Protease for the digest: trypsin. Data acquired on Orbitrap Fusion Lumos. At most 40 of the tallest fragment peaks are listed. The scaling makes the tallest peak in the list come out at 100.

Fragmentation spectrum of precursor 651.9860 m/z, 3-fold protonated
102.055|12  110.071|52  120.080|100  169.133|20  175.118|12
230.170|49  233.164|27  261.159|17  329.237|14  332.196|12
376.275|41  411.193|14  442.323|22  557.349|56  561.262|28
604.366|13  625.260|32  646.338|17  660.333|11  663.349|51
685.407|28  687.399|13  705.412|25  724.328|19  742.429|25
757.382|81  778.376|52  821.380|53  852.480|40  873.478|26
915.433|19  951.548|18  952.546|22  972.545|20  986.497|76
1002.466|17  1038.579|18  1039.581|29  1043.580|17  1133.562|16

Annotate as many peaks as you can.
175.118 -> y1 +R; 625.260 -> y5; 724.328 -> y6 +V; 821.380 -> y7 +P; 411.193 -> y7²⁺; 329.237 -> b1 +(+229.16)-V; 442.323 -> b2 +L; 557.349 -> b3 +D; 685.407 -> b4 +Q; 742.429 -> b5 +G; 986.497 -> b7 +ED; 1133.562 -> b8 +F; 561.262 -> y5-CH4SO; 660.333 -> y6-CH4SO; 757.382 -> y7-CH4SO; 102.055 -> imm. E; 120.080 -> imm. F; 230.170 -> whole tag

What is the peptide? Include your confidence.
(+229.16)-VLDQGEDFPVSEM(+15.99)SR [high]

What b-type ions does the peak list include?
b1, b2, b3, b4, b5, b7 and b8.

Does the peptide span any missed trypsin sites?
None present.

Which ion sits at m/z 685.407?
It is b4 at m/z 685.407: the first 4 residues (VLDQ), charge 1+.

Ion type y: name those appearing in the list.
y1, y5, y6 and y7.